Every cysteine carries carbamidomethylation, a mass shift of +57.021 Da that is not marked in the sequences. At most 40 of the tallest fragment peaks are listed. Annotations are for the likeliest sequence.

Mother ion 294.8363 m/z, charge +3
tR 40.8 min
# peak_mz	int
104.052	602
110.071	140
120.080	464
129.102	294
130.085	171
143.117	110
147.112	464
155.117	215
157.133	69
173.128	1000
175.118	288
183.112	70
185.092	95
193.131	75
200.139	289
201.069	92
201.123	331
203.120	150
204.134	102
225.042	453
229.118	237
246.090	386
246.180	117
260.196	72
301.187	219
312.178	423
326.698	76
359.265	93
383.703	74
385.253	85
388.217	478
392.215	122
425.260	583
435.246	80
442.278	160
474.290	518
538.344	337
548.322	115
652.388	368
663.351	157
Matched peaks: 175.118 y1+, 312.178 y2+, 425.260 y3+, 538.344 y4+, 652.388 y5+, 326.698 y5++, 392.215 y6++, 383.703 y6-NH3++, 203.120 a2+, 104.052 immonium M, 110.071 immonium H
Proposed peptide: VMNILHR (prob. 0.99)
PTMs: none | Formula: C38H67N13O9S | Bonds covered: 6 of 6 | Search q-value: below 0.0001 | Source protein: NADH-ubiquinone oxidoreductase 75 kDa subunit, mitochondrial (Ndufs1, G3HDL7) | Protein positions: 512-518

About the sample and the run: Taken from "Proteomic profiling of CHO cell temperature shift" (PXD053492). Organism: Cricetulus griseus. Sample conditions: strain: CHO-K1 (monoclonal antibody producing); material: cells; medium: SFM-II; treatment: temperature shift to 31 °C. Protein cleavage by trypsin. Mass spectrometer: Orbitrap Eclipse. Fragmentation method: HCD.